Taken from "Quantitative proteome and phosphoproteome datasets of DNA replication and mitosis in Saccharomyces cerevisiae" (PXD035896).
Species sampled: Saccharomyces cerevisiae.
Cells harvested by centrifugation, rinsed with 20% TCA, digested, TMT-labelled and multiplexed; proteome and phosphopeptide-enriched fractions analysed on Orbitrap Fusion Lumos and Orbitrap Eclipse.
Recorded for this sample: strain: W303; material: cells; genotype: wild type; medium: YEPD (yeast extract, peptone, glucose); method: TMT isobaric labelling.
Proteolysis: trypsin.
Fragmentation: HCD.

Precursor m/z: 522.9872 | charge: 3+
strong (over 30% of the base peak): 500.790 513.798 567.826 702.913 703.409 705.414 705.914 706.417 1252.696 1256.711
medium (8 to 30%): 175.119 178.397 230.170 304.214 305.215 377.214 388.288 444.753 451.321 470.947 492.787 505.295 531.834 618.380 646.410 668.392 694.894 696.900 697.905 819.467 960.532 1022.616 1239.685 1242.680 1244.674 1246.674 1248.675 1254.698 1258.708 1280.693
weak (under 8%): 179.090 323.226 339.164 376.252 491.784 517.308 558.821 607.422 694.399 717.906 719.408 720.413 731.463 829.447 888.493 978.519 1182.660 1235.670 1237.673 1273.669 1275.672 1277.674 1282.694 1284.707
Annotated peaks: 451.321 y1 +K[+304.2071]; 607.422 y2 +R; 304.214 y2++; 531.834 y6++; 376.252 b1 +[+304.2071]-A; 505.295 b2 +E; 618.380 b3 +L; 731.463 b4 +L; 960.532 b6 +ND; 558.821 b7++ +R; 819.467 y4-NH3; 517.308 p-NH3+++; 305.215 tag ion
Proposed sequence: [+304.2071]-AELLNDRK[+304.2071] 0.99
Mods: a TMTpro tag on the N-terminus and a TMTpro tag on K8 | Molecular formula: C56[13C]14H121N15[15N]4O20 | Theoretical neutral mass: 1565.9386 Da | Bond coverage: 6 of 7 | Source protein: DNA-directed RNA polymerase II subunit RPB11 (RPB11, P38902) | Location: 48-55 | Order not fixed by the main ion series: N5-D6